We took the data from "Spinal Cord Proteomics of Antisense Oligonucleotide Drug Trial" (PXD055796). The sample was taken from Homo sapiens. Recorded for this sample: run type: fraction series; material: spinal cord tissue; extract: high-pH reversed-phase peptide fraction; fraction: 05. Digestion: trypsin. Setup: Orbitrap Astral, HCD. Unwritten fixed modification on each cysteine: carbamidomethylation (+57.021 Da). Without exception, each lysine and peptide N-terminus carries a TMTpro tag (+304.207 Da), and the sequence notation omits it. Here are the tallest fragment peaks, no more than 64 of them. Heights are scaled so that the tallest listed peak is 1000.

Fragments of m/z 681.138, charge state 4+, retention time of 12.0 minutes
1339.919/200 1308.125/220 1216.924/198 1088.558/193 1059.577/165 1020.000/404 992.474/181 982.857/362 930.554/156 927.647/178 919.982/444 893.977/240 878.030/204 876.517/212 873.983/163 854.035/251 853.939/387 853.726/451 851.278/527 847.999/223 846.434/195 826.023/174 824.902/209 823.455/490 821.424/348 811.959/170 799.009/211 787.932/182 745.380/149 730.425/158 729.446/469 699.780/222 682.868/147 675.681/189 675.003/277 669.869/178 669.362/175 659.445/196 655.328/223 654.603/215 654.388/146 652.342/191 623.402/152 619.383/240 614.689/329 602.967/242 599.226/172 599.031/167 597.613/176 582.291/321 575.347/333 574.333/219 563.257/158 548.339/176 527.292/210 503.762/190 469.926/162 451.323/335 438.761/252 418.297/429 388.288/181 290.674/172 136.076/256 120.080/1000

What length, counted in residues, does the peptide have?
The peptide has 16 residues.

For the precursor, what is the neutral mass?
Computed: 2720.523 Da. Method: (m/z − 1.00728) × 4.

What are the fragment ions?
y1 at 451.32; y7++ at 730.43; y8++ at 787.93; y9++ at 823.46; y10++ at 873.98; b1 at 418.30; b4 at 729.45; b5 at 876.52; b10++ at 848.00; y3-NH3 at 619.38; immonium F at 120.08

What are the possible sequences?
LPVDFVTADKFDENAK (prob. 99%)

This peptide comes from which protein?
Phosphoglycerate kinase 1 (PGK1, P00558), residues 282 to 297.

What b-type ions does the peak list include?
b1, b4, b5 and b10.

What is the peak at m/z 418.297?
The ion b1 accounts for m/z 418.297: the first residue (L), charge 1+.

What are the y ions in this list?
y1, y7, y8, y9 and y10.